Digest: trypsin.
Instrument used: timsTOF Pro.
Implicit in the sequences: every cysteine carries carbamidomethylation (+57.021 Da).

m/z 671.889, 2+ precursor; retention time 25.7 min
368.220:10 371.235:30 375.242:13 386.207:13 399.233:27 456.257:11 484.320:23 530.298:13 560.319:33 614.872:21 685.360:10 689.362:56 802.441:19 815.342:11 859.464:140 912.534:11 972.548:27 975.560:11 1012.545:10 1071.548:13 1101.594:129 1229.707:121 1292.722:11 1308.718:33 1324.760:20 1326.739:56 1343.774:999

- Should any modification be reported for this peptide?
  Modifications to report: none.

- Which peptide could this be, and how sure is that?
  LKELGIENATVR, 0.99

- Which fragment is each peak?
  {"371.235": "b3", "375.242": "y3", "386.207": "int NATV", "484.320": "b4", "560.319": "y5", "689.362": "y6", "802.441": "y7", "859.464": "y8", "972.548": "y9", "1101.594": "y10", "1229.707": "y11"}

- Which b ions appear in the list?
  b3 and b4.

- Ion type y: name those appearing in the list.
  y3, y5, y6, y7, y8, y9, y10 and y11.

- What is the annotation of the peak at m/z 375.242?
  m/z 375.242 represents y3, namely the last 3 residues (TVR), charge 1+.